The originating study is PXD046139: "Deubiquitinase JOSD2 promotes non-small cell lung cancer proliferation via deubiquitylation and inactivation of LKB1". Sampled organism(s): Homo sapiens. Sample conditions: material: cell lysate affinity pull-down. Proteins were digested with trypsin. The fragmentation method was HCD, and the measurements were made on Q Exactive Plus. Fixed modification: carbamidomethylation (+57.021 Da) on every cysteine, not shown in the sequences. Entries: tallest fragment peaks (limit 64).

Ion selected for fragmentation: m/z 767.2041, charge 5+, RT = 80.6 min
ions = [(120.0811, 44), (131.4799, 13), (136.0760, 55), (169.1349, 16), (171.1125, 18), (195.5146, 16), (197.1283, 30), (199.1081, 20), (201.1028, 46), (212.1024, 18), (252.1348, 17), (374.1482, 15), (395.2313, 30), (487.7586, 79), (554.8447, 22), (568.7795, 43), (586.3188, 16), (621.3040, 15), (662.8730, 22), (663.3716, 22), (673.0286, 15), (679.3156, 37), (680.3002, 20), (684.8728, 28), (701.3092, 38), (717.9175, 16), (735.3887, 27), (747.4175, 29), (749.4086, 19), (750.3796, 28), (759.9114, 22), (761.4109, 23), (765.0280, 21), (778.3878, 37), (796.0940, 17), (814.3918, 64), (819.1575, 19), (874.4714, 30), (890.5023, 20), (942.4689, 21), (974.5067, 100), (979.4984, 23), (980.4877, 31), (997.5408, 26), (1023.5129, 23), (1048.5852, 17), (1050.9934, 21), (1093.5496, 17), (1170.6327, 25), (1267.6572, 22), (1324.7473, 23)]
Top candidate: [Carbamyl]-AMQAAGQIPATALLPTMTPDGLAVTPTPVPVVGSQMTR (0.35); none of these (0.65)
Peaks accounted for: 679.3156 [y6] | 778.3878 [y7] | 974.5067 [y9] | 487.7586 [y9++] | 1170.6327 [y11] | 684.8728 [y13++] | 735.3887 [y14++] | 374.1482 [b3] | 701.3092 [b7] | 814.3918 [b8] | 1267.6572 [b13] | 395.2313 [PTPV internal]